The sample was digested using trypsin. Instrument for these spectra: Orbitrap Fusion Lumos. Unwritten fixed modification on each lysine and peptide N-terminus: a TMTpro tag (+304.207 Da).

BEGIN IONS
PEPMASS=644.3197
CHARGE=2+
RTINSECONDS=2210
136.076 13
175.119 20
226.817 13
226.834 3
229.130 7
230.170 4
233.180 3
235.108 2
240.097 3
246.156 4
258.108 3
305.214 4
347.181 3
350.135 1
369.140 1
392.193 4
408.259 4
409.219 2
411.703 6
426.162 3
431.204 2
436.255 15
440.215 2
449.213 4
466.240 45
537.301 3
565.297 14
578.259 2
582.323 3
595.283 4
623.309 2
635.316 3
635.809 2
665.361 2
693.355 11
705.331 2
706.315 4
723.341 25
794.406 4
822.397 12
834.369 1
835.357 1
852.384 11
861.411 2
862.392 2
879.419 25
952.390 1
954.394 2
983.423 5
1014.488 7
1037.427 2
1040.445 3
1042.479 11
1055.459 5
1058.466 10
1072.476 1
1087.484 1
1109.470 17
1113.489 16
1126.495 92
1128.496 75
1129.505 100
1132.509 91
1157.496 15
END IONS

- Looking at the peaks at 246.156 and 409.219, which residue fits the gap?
  The gap amounts to 163.063; the matching residue is tyrosine (Y) at residue mass 163.063.

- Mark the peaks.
    175.119 y1
  246.156 y2
  409.219 y3
  466.240 y4
  595.283 y5
  723.341 y6
  852.384 y7
  436.255 b1
  565.297 b2
  693.355 b3
  822.397 b4
  879.419 b5
  1042.479 b6
  229.130 y2-17
  392.193 y3-17
  449.213 y4-17
  578.259 y5-17
  705.331 y6-18
  706.315 y6-17
  834.369 y7-18
  835.357 y7-17
  861.411 b5-18
  862.392 b5-17
  408.259 a1
  537.301 a2
  665.361 a3
  794.406 a4
  1014.488 a6
  635.316 parent-18^2
  635.809 parent-17^2
  350.135 internal-EGY
  136.076 imm(Y)
  305.214 cleaved tag

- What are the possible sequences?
  MEQEGYAR (99%)

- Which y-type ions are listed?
  y1, y2, y3, y4, y5, y6 and y7.